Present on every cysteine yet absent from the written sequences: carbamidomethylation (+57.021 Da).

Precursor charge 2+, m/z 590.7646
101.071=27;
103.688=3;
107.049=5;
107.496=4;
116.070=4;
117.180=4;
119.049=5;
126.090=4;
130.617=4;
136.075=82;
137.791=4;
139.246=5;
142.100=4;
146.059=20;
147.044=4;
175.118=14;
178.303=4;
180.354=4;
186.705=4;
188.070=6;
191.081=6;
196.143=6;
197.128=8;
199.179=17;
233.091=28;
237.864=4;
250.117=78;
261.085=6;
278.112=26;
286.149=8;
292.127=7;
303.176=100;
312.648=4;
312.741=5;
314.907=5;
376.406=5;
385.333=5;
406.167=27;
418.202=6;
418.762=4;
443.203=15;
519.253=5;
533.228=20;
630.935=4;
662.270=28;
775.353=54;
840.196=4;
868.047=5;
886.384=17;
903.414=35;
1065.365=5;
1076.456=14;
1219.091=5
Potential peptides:
1. NYQLEDDQR	confident, 99%
Monoisotopic mass: 1179.5156 Da
Mass error: -0.8 ppm
Cleavages seen: 7 of 8
Precursor neutral mass: 1179.515 Da
Specificity: one end was not made by the enzyme
What each peak is:
101.071  Q immonium
136.075  Y immonium
175.118  y1
250.117  a2
261.085  b2-NH3
278.112  b2
286.149  y2-NH3
292.127  internal YQ
303.176  y2
406.167  b3
418.202  y3
443.203  y7-H2O++
519.253  b4
533.228  y4
662.270  y5
775.353  y6
886.384  y7-NH3
903.414  y7

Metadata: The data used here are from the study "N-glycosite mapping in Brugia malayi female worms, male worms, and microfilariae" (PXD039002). The analysed material came from Brugia malayi. Sample conditions: material: whole worms; time: adult female; treatment: PNGase F deglycosylation in 18O water; extract: total tryptic peptides (no enrichment). Enzyme: trypsin. Acquired on Q Exactive with HCD.